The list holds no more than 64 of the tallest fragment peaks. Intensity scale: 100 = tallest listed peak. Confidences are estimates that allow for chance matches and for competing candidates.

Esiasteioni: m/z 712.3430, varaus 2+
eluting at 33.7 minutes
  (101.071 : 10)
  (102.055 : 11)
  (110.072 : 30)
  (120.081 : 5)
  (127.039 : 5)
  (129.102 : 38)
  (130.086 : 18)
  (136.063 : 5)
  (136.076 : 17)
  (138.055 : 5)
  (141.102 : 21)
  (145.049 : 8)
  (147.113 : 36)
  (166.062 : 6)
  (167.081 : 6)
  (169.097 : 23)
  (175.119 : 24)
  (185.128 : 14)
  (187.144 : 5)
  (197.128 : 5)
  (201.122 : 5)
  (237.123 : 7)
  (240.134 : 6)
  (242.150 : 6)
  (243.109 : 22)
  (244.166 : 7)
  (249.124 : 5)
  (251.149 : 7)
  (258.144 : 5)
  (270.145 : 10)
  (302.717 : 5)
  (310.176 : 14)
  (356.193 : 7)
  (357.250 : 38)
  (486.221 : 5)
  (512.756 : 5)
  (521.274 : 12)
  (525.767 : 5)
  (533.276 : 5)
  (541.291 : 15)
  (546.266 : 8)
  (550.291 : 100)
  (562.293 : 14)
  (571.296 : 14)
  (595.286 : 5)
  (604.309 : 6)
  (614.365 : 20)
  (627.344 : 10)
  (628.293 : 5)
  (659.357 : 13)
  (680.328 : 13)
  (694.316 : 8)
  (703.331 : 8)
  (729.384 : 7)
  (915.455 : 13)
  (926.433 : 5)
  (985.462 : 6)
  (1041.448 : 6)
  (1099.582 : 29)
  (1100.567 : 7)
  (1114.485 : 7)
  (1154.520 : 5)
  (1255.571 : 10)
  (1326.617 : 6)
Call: PATIDDRTDEYK
Chance of being right: 0.99
Mods: none; Calculated monoisotopic mass: 1422.6627 Da; Mass error: +6.1 ppm; Share of listed intensity explained: 29%; Cleavages seen: 7 of 11; From protein: Protein F37C4.5 (F37C4.5, O44400); Residues: 349-360; Protein's organism: Caenorhabditis elegans; Observed mass: 1422.671 Da
Peak annotations: 102.055 E immonium | 129.102 y1-18 | 130.086 y1-17 | 136.076 Y immonium | 141.102 a2 | 147.113 y1 | 169.097 b2 | 242.150 a3 | 270.145 b3 | 310.176 y2 | 628.293 y10^2+ | 703.331 precursor-18^2+ | 985.462 b9 | 1041.448 y8 | 1255.571 y10 | 1326.617 y11

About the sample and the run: The study covers Caenorhabditis elegans and Homo sapiens. Digestion was done with trypsin. Fragmentation was carried out by HCD, with Q Exactive HF as the instrument.